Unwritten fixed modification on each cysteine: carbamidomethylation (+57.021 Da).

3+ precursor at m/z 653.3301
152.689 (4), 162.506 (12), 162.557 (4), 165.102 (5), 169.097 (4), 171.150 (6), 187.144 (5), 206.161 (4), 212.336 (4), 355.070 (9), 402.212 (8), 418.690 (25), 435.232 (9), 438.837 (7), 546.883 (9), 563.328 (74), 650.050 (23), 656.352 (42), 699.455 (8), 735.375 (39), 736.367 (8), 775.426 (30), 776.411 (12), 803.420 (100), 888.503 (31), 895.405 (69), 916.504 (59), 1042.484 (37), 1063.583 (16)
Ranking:
1. RPPSAFFIFCGDYRPK	90%
Theoretical neutral mass: 1956.9669 Da; Share of listed intensity explained: 76%; Bonds covered: 6 of 15; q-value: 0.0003; Order not shown by the fragments: R1-F6, G11-D12, Y13-K16
Assignments: 402.212 = b7^2, 563.328 = y4, 656.352 = b6, 735.375 = y6, 775.426 = a7, 803.420 = b7, 888.503 = a8, 895.405 = y7, 916.504 = b8, 1042.484 = y8, 1063.583 = b9

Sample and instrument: Sample from Carassius carassius. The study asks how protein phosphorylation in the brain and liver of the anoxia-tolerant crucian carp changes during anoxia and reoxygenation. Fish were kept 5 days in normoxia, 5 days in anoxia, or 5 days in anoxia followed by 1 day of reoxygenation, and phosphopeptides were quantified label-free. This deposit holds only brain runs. The digesting enzyme was trypsin. The data come from Q Exactive.